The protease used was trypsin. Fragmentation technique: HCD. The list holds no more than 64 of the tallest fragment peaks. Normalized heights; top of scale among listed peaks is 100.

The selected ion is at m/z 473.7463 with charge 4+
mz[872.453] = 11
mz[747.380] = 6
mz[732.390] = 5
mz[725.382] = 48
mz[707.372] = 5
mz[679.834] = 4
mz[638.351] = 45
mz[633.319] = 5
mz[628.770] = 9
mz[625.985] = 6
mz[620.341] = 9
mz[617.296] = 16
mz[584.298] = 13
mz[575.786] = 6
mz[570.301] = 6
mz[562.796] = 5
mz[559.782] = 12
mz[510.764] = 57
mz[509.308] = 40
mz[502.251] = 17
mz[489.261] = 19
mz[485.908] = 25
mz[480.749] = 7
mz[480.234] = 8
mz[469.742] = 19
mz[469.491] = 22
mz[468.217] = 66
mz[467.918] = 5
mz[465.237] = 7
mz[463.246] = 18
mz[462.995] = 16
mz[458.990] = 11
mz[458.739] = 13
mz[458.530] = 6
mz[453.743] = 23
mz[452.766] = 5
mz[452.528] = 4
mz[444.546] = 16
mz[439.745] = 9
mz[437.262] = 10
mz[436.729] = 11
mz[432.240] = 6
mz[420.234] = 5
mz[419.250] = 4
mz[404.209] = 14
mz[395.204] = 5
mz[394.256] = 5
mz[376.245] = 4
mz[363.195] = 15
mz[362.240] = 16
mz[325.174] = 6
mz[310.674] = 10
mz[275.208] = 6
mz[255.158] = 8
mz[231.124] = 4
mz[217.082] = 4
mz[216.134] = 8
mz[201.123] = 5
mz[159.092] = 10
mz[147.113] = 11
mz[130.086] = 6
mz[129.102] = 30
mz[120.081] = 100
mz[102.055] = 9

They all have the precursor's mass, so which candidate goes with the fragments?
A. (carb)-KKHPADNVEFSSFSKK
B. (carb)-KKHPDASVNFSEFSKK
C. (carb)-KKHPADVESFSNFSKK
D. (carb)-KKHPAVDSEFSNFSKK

Choose B, (carb)-KKHPDASVNFSEFSKK. Match counts for b and y ions: 8 for A, 18 for B, 8 for C and 9 for D.

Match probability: 99%
Assignments:
m/z 120.081: imm F
m/z 510.764: b_9(2+)
m/z 725.382: y_6
m/z 638.351: y_5
m/z 509.308: y_4
m/z 129.102: y_1-H2O
m/z 485.908: y_13(3+)
m/z 453.743: b_8(2+)
m/z 469.491: precursor-NH3(4+)
m/z 469.742: precursor-NH3(4+) isotope
m/z 502.251: b_9-NH3(2+)
m/z 362.240: y_3
m/z 363.195: y_6(2+)
m/z 404.209: b_7(2+)
m/z 584.298: b_10(2+)
m/z 872.453: y_7
m/z 436.729: y_7(2+)
m/z 147.113: y_1
m/z 437.262: b_3
m/z 310.674: y_5-H2O(2+)
m/z 620.341: y_5-H2O
m/z 102.055: imm E
m/z 216.134: int SK
m/z 255.158: y_4(2+)
m/z 275.208: y_2
m/z 130.086: y_1-NH3
m/z 575.786: b_10-NH3(2+)
m/z 325.174: b_5(2+)
m/z 395.204: b_7-H2O(2+)
m/z 420.234: b_3-NH3
m/z 707.372: y_6-H2O
m/z 419.250: b_3-H2O
m/z 679.834: y_12(2+)
m/z 217.082: int SE